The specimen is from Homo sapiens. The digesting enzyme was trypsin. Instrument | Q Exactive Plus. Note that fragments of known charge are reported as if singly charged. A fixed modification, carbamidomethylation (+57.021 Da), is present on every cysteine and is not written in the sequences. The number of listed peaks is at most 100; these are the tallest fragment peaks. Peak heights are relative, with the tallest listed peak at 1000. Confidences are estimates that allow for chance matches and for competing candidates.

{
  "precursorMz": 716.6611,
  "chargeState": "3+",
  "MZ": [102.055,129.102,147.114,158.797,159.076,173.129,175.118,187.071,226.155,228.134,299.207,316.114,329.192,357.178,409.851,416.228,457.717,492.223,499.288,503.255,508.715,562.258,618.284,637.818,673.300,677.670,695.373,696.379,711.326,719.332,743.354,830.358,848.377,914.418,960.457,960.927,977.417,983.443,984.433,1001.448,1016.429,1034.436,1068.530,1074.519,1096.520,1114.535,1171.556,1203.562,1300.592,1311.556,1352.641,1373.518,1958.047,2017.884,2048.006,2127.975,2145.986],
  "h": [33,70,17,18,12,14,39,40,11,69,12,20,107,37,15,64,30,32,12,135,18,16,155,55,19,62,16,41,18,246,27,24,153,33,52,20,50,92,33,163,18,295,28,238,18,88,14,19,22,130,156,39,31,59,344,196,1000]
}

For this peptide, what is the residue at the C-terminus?
Arginine [R].

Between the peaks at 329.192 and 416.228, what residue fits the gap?
Measured gap 87.036 versus residue mass 87.032: a match to serine (S).

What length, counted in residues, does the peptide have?
Its length is 21 residues.

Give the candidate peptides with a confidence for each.
KAVAEEDNGSIGEETDSSPGR (very strong)

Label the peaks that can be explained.
y1 +R = 175.12, y3 +PG = 329.19, y4 +S = 416.23, y5 +S = 503.26, y6 +D = 618.28, y7 +T = 719.33, y8 +E = 848.38, y9 +E = 977.42, y10 +G = 1034.44, b3 +KAV = 299.21, b5 +AE = 499.29, b7 +ED = 743.35, b9 +NG = 914.42, b9^2+ = 457.72, b10 +S = 1001.45, b11 +I = 1114.54, b12 +G = 1171.56, b13 +E = 1300.59, y8-H2O = 830.36, y10-H2O = 1016.43, y10-H2O^2+ = 508.72, b10-H2O = 983.44, b10-NH3 = 984.43, b10-H2O^2+ = 492.22, b11-H2O = 1096.52, int. GEE = 316.11, imm E = 102.06

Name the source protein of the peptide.
Stromal interaction molecule 1 (STIM1, Q13586), residues 651 to 671.

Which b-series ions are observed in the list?
b3, b5, b7, b9, b10, b11, b12 and b13.

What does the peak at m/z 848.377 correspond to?
That's y8 at m/z 848.377, in other words the last 8 residues (ETDSSPGR), charge 1+.

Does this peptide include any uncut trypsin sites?
1 skipped, after K1.